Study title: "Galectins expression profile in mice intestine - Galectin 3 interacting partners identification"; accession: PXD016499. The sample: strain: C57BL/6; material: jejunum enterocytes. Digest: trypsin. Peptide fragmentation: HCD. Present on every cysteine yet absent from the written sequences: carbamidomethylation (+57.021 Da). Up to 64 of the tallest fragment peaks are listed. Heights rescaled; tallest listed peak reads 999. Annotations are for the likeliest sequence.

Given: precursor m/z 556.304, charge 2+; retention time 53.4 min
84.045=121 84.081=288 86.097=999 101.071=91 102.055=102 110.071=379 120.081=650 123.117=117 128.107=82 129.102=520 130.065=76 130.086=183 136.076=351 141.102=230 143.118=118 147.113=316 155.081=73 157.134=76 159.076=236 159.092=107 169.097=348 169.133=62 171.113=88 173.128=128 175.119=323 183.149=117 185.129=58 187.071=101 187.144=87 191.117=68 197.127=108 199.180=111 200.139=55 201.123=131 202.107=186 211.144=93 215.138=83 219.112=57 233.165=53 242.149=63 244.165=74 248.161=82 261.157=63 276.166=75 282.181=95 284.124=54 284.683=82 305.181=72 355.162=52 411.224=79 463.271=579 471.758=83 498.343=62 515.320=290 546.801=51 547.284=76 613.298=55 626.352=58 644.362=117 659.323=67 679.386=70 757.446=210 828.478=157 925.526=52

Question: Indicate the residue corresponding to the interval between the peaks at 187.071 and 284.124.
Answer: A residue mass of 97.053, that of proline (P), matches the observed gap of 97.053.

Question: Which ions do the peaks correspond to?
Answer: 84.045 (imm(E-H2O)), 84.081 (imm(K-NH3)), 86.097 (imm(L/I)), 102.055 (imm(E)), 129.102 (y(1)-H2O), 130.086 (y(1)-NH3), 147.113 (y(1)), 159.076 (a(2)), 187.071 (b(2)), 248.161 (y(2)), 282.181 (internal PAL), 284.124 (b(3)), 305.181 (y(3)), 355.162 (b(4)), 411.224 (internal PALE), 463.271 (y(9)²⁺), 515.320 (y(5)), 626.352 (y(6)-H2O), 644.362 (y(6)), 757.446 (y(7)), 828.478 (y(8)), 925.526 (y(9))

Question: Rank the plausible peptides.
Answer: DAPALEPLGTK
Conf.: 0.99
Other contenders: none in contention

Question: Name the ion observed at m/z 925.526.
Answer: The peak at m/z 925.526 is y(9): the last 9 residues (PALEPLGTK), charge 1+.

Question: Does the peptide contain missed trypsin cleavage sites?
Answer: No missed sites.

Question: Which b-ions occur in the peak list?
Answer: b2, b3 and b4.